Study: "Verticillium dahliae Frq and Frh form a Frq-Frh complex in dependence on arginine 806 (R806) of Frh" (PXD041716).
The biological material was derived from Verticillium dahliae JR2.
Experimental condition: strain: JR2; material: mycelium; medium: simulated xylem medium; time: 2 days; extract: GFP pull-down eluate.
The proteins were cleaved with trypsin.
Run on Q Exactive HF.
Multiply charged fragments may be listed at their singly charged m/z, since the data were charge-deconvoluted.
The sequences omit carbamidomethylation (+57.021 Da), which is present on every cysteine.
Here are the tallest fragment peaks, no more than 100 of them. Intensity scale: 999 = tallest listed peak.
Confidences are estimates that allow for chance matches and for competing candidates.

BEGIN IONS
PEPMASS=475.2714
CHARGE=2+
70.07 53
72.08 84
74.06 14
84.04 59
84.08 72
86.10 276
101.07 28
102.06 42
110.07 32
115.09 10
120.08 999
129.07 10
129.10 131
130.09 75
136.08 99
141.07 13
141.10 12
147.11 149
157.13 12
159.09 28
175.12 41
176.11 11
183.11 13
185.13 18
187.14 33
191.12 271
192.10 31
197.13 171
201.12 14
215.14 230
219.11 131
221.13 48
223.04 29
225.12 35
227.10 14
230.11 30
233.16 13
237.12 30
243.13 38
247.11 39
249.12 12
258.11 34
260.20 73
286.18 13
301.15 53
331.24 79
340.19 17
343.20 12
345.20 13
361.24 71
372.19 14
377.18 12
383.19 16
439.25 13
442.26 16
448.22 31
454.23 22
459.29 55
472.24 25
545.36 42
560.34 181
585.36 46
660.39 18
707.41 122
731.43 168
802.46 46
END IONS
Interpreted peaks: imm T = 74.06; imm K-NH3 = 84.08; imm L/I = 86.10; imm F = 120.08; y1-H2O = 129.10; y1-NH3 = 130.09; y1 = 147.11; internal AI-CO = 157.13; internal AI = 185.13; internal IT-CO = 187.14; a2 = 191.12; internal IT-H2O = 197.13; internal IT = 215.14; b2 = 219.11; internal AAD = 258.11; y2 = 260.20; internal AIT = 286.18; y3 = 361.24; y5 = 545.36; y6 = 660.39; y7 = 731.43; y8 = 802.46
Putative IDs:
- FAADAITLK | almost certain, 99%
Modified residues: none
Monoisotopic mass: 948.5280 Da
Precursor mass error: +0.2 ppm
Intensity explained: 66%
Bond coverage: 7 of 8
Source protein: Transaldolase (BJF96_g5255, A0A444RSW9)
Position in protein: 307-315
Taxon: Verticillium dahliae